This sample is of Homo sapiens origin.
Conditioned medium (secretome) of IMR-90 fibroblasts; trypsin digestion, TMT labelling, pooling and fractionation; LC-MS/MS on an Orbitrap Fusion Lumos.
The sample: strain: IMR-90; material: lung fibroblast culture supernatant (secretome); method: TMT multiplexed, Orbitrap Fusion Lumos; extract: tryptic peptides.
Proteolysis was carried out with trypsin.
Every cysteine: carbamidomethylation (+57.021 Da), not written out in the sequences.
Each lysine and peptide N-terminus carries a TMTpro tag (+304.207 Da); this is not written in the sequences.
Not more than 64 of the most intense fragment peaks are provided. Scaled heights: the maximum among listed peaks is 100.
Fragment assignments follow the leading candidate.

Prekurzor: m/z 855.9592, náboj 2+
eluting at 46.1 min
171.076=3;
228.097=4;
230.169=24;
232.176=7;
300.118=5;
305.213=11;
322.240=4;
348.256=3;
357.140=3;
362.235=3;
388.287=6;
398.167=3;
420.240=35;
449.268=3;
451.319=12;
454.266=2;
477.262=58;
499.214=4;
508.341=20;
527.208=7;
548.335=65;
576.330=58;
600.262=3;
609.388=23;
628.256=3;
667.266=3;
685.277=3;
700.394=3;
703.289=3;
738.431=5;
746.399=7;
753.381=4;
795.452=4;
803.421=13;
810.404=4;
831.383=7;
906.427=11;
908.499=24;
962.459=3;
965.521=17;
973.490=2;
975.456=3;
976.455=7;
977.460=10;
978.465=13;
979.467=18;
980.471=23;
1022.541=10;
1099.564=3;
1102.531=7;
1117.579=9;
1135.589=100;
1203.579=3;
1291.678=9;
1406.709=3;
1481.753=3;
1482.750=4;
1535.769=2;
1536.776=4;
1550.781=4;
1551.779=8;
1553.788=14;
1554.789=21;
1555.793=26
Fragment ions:
internal P(ox)G	171.08
internal P(ox)GG	228.10
internal P(ox)GE	300.12
intact tag	305.21
internal GP(ox)GE	357.14
internal P(ox)GGP(ox)G	398.17
b1	420.24
a2	449.27
y1	451.32
b2	477.26
y2	508.34
internal P(ox)GGP(ox)GE	527.21
a3	548.34
b3	576.33
y3	609.39
y4	738.43
b5	746.40
y5	795.45
b6	803.42
y6	908.50
y7	965.52
b8	973.49
y8	1022.54
b9	1102.53
y9-H2O	1117.58
y9	1135.59
b10	1203.58
y11	1291.68
Proposed peptide: DGVP(ox)GGP(ox)GETGK (probable, 90%)
Calculated mass: 1709.9081 Da; Error: -2.5 ppm; Share of listed intensity explained: 66%; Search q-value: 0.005; Source protein: Collagen alpha-3(VI) chain (COL6A3, P12111); Protein positions: 2185-2196; Organism: Homo sapiens; Measured neutral mass: 1709.904 Da; Residues whose order the peaks leave open: none